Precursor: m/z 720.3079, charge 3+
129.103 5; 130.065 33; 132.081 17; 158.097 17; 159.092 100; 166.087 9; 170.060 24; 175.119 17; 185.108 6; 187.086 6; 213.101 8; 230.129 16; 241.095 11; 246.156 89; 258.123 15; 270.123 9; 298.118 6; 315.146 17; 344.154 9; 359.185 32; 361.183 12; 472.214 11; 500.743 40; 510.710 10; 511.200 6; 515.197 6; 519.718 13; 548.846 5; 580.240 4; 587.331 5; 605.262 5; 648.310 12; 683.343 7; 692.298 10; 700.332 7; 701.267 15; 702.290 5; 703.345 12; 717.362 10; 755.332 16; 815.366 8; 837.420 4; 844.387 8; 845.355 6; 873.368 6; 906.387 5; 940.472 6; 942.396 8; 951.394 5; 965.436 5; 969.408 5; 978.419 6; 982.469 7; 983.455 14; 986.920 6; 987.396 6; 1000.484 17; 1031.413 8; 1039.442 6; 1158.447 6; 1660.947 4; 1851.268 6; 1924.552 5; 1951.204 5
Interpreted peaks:
- y1, 175.119
- y2, 246.156
- y3, 361.183
- y6, 717.362
- y6++, 359.185
- y9, 1000.484
- y9++, 500.743
- y18++, 951.394
- y19++, 986.920
- b2, 258.123
- b3, 315.146
- b9, 987.396
- y3-NH3, 344.154
- y6-NH3, 700.332
- y7-NH3, 815.366
- y9-H2O, 982.469
- y9-NH3, 983.455
- y18-H2O++, 942.396
- a2, 230.129
- int(DAER), 472.214
- immonium W, 159.092
Candidate: WAGVSGYVEGDPADAERDAR plus a calcium ion in place of two protons (+37.947 Da), site not determined, probability 0.90
Precursor neutral mass: 2157.902 Da

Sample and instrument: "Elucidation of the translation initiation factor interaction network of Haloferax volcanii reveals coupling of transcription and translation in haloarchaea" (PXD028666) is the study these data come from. This sample is of Haloferax volcanii origin. Experimental condition: material: cytoplasmic extract, nickel affinity eluate; extract: His6-tag co-affinity isolation, tryptic digest. Enzyme: trypsin. Tandem mass spectra were obtained on LTQ Orbitrap Velos by means of HCD fragmentation.